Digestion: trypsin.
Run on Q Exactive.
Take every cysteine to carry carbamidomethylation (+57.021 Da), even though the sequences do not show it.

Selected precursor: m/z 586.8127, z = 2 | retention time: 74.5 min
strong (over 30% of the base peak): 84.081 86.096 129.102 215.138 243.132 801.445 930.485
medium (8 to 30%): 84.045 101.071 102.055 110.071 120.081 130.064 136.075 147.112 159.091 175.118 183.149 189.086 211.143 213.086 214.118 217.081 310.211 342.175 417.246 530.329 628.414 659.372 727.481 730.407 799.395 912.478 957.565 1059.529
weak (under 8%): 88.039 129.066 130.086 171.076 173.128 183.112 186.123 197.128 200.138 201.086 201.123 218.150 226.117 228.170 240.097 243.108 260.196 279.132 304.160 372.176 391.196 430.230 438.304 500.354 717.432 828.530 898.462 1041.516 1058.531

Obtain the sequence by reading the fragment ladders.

The precursor's neutral mass is 1171.611 Da, given m/z 586.8127 and charge 2+.

y ladder as read from the C-terminus, with water plus a proton (19.018) as the base:
y1 175.118: +156.100 = R
y2 304.160: +129.042 = E
y3 417.246: +113.086 = L/I
y4 530.329: +113.083 = L/I
y5 659.372: +129.043 = E
y6 730.407: +71.035 = A
y7 801.445: +71.038 = A
y8 930.485: +129.040 = E
y9 1059.529: +129.044 = E
MH+ minus the last y ion: 113.09 = L/I

Reading from the N-terminal end, the b series starts at a proton (1.007):
b2 243.132: +242.125 = a gap that may be E + L/I, or K + N (this step gives no order)
b3 372.176: +129.044 = E

The peptide in the match is LEEAAELIER, at 1171.608 Da by calculation. The masses do not tell L from I, so that choice is not read from the ladders.

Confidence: secure
Annotation: 175.118 -> y1, 304.160 -> y2, 417.246 -> y3, 530.329 -> y4, 659.372 -> y5, 730.407 -> y6, 801.445 -> y7, 930.485 -> y8, 1059.529 -> y9, 243.132 -> b2, 372.176 -> b3, 912.478 -> y8-H2O, 1041.516 -> y9-H2O, 215.138 -> a2, 201.086 -> internal EA, 84.045 -> imm. E-H2O, 86.096 -> imm. L/I, 102.055 -> imm. E